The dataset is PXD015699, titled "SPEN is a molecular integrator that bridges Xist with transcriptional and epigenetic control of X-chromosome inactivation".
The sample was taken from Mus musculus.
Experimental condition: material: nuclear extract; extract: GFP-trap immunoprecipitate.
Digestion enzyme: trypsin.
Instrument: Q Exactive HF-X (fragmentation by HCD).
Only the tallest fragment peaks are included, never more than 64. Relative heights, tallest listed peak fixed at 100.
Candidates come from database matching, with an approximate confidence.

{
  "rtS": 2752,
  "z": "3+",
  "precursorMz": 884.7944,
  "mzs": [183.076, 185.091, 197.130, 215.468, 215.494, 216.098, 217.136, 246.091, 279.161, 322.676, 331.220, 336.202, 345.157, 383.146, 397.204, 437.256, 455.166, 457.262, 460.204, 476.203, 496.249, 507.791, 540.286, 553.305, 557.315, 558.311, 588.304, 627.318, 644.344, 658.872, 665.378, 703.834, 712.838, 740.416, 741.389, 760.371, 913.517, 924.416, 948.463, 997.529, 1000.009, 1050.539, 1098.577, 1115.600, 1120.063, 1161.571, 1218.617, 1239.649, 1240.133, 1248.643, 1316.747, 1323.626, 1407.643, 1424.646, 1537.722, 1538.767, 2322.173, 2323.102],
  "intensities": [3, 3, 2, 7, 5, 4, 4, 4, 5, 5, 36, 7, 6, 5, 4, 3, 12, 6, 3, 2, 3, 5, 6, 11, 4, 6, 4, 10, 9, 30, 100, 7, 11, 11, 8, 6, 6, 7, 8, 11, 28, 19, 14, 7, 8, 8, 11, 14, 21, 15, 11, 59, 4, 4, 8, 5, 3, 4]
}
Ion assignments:
mz,ion
331.220,y2+ +RR
557.315,y4+ +PE
279.161,y4++
644.344,y5+ +S
322.676,y5++
913.517,y8+ +GVI
457.262,y8++
507.791,y9++ +T
1115.600,y10+ +T
558.311,y10++
665.378,y12++ +TL
1000.009,y20++
1050.539,y21++ +T
397.204,b4+
553.305,b5+ +R
1323.626,b14+
712.838,b15++ +T
948.463,b20++
2322.173,b24+
1161.571,b24++
1239.649,b25++ +R
540.286,y4-NH3+
627.318,y5-NH3+
740.416,y6-NH3+
997.529,y9-NH3+
1098.577,y10-NH3+
1120.063,y22-NH3++
183.076,b2-H2O+
496.249,b10-H2O++
1407.643,b15-NH3+
703.834,b15-H2O++
760.371,b16-H2O++
185.091,int(SP)
197.130,int(PV)
216.098,int(SAG)
Sequences that fit:
  EAPVRTPGNSAGADTLTTGVISPERR, 0.99
Modifications: none
Intensity explained: 70%
Cleavages seen: 13 of 25
Source protein: Maternal embryonic leucine zipper kinase (Melk, Q61846)
Protein positions: 469-494
Taxon: Mus musculus
Neutral mass: 2651.361 Da
Stretches of unproven order: E1-V4, P7-D14, G19-V20, P23-E24